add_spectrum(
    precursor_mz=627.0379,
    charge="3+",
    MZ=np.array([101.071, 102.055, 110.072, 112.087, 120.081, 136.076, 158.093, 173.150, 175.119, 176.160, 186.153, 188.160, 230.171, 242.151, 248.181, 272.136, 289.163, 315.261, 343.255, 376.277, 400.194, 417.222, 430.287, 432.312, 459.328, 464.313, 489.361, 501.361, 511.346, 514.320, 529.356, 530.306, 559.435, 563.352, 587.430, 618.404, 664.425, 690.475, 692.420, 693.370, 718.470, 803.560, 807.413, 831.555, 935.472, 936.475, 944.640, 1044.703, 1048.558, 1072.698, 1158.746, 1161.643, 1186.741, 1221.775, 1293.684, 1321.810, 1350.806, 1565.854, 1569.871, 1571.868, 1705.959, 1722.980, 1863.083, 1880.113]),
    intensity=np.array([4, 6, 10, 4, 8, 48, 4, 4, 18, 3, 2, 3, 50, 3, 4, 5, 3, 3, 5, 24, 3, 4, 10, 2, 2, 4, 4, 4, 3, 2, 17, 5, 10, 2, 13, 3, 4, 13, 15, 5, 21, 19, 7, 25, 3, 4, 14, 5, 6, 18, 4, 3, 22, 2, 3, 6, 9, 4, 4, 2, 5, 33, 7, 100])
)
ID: [+229.1629]-K[+229.1629]MLLQNYLQNR, firm
Mods: a TMT 6/10/11-plex tag on the N-terminus and a TMT 6/10/11-plex tag on K1; Formula: C78[13C]8H145N21[15N]2O21S; Intensity explained: 51%; Protein match: Inositol 1,4,5-trisphosphate-gated calcium channel ITPR3 (ITPR3, Q14573); Protein's organism: Homo sapiens; Residues whose order the peaks leave open: none
Explained peaks:
101.071  immonium Q
112.087  immonium R-NH3
136.076  immonium Y
158.093  y1-NH3
175.119  y1
230.171  tag ion
242.151  int LQ
272.136  y2-NH3
289.163  y2
400.194  y3-NH3
417.222  y3
464.313  b4-NH3++
530.306  y4
559.435  a1
587.430  b1
690.475  a2
693.370  y5
718.470  b2
803.560  a3
807.413  y6
831.555  b3
935.472  y7
944.640  b4
1044.703  a5
1048.558  y8
1072.698  b5
1158.746  a6
1161.643  y9
1186.741  b6

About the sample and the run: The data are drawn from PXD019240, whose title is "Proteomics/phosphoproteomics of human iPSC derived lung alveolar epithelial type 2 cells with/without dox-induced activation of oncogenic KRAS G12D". Species sampled: Homo sapiens. Experimental condition: strain: iPSC line with NKX2-1 GFP and SFTPC tdTomato reporters; material: iPSC-derived alveolar epithelial type 2 cells; genotype: doxycycline-inducible KRAS G12D in AAVS1; extract: whole proteome; tmt mix: doxycycline vs vehicle. The peptides result from digestion with trypsin. The instrument used was Q Exactive HF-X. Peaks come from MaxQuant's processed lists, in which most multiply charged fragments are given as 1+.